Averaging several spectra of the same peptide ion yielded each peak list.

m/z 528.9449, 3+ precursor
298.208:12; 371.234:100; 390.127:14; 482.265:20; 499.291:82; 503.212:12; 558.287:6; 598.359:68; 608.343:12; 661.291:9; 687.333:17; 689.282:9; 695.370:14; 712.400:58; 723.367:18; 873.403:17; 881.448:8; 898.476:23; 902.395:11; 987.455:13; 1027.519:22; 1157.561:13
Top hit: AILMEEWNVQPVR - high
Matched intensity: 85%
Assignments: 298.208 = b3 | 371.234 = y3 | 390.127 = int. MEE | 482.265 = y4-17 | 499.291 = y4 | 503.212 = int. LMEE | 558.287 = b5 | 598.359 = y5 | 687.333 = b6 | 695.370 = y6-17 | 712.400 = y6 | 873.403 = b7 | 881.448 = y7-17 | 898.476 = y7 | 1027.519 = y8

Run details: The sample was obtained from Zea mays. Fragmentation = CID.